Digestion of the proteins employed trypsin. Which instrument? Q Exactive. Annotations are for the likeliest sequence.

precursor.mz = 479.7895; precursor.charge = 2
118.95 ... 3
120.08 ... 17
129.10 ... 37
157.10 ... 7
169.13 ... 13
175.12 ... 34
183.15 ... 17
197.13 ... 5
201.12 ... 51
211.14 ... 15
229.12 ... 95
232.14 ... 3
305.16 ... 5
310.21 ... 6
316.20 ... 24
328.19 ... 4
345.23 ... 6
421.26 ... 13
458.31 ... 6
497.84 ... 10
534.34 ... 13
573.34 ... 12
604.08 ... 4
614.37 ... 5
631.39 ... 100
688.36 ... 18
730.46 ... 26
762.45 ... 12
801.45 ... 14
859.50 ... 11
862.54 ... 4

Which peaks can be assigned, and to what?
175.12 [y1 +R]; 421.26 [y3 +VF]; 534.34 [y4 +L]; 631.39 [y5 +P]; 316.20 [y5(2+)]; 730.46 [y6 +V]; 859.50 [y7 +E]; 229.12 [b2 +VE]; 328.19 [b3 +V]; 305.16 [y2-NH3]; 614.37 [y5-NH3]; 201.12 [a2]; 169.13 [internal VP-CO]; 183.15 [internal PL-CO]; 197.13 [internal VP]; 211.14 [internal PL]; 310.21 [internal VPL]; 120.08 [immonium F]

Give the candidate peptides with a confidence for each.
1. VEVPLVFR (0.99)

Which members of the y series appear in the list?
y1, y3, y4, y5, y6 and y7.